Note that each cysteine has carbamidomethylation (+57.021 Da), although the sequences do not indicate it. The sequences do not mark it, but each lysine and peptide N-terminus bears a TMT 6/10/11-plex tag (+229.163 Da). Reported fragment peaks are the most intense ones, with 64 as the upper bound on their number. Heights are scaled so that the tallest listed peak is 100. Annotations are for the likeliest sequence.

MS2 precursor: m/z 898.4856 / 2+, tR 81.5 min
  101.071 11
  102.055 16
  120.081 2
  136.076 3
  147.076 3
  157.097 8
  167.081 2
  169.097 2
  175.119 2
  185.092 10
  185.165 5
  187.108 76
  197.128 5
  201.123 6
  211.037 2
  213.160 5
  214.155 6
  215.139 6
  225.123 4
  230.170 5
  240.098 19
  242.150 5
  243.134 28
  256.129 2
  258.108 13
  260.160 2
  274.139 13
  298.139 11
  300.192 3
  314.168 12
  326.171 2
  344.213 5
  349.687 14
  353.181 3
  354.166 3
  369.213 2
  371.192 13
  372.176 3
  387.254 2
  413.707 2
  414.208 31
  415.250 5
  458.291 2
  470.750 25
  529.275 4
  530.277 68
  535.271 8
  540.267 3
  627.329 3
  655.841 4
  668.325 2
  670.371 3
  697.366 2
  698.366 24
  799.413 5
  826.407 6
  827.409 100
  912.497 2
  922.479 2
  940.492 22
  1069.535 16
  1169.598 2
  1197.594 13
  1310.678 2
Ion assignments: 187.108: y2, 274.139: y3, 344.213: b1, 415.250: b2, 530.277: b3, 627.329: b4, 698.366: b5, 827.409: b6, 940.492: b7, 1069.535: b8, 1197.594: b9, 1310.678: b10, 169.097: y2-H2O, 256.129: y3-H2O, 369.213: y4-H2O, 922.479: b7-H2O, 387.254: a2, 670.371: a5, 799.413: a6, 912.497: a7, 1169.598: a9, 157.097: SP-CO internal, 167.081: SP-H2O internal, 185.092: SP internal, 185.165: IV-CO internal, 201.123: LS internal, 213.160: IV internal, 214.155: QI-CO internal, 215.139: EL-CO internal, 225.123: EL-H2O internal, 240.098: EQ-H2O internal, 242.150: QI internal, 243.134: EL internal, 258.108: EQ internal, 298.139: PAE internal, 300.192: VLS internal, 314.168: AEL internal, 353.181: LEQ-H2O internal, 354.166: ELE-H2O internal, 371.192: LEQ internal, 372.176: ELE internal, 540.267: PAELE internal, 668.325: PAELEQ internal, 101.071: Q immonium, 102.055: E immonium, 230.170: whole tag
Best candidate: NADPAELEQIVLSPA
Assignment confidence: firm
Formula: C76[13C]4H131N18[15N]O27
Monoisotopic mass: 1794.9566 Da
Error: +0.0 ppm
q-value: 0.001
Source protein: Collagen alpha-3(VI) chain (COL6A3, P12111)
Residues: 977-991
Taxon: Homo sapiens
Measured neutral mass: 1794.957 Da
Order not shown by the fragments: V11-L12, P14-A15

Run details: The specimen is from Homo sapiens. Recorded for this sample: run type: fraction series; material: corneal stroma tissue (surgical lenticule); clinical group: myopia; tmt channels: low myopia (3 pools) and high myopia (3 pools); fraction: fraction 2. Proteolysis: trypsin. Which instrument and fragmentation? Q Exactive and HCD.